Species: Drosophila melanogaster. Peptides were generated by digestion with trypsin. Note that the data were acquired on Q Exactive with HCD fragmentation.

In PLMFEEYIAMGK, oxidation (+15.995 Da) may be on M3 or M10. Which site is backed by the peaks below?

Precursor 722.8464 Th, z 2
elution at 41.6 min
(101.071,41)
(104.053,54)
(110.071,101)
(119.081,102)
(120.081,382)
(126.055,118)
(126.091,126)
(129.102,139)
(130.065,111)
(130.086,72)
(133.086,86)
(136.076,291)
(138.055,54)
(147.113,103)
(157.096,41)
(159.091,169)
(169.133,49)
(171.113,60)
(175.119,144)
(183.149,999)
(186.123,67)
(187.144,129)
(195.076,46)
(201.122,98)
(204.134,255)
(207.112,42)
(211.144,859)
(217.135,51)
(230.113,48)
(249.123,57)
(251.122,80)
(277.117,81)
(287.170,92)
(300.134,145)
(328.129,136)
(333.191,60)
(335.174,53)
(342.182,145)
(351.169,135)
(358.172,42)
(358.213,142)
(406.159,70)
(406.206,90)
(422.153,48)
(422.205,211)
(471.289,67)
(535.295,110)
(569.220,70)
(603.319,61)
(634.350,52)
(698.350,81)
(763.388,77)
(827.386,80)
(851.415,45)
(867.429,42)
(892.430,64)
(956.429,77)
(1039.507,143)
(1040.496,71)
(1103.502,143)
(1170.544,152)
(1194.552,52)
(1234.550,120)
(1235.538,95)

Checked against b3 at 342.182, y4 at 422.205 and y9 at 1103.502: M10 fits, no fit for M3. Site: M10. Peptide: PLMFEEYIAM[+15.9949]GK.

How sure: 99%
Fragment annotation: y1 at 147.113, y2 at 204.134, y3 at 351.169, y4 at 422.205, y5 at 535.295, y6 at 698.350, y7 at 827.386, y8 at 956.429, y9 at 1103.502, y10 at 1234.550, b2 at 211.144, b3 at 342.182, y1-H2O at 129.102, y1-NH3 at 130.086, y2-H2O at 186.123, y3-CH4SO at 287.170, y5-CH4SO at 471.289, y6-CH4SO at 634.350, y9-CH4SO at 1039.507, y10-CH4SO at 1170.544, a2 at 183.149, int. FE-CO at 249.123, int. FE at 277.117, int. FEE at 406.159, int. EEY at 422.153, int. FEEY at 569.220, imm M at 104.053, imm F at 120.081, imm Y at 136.076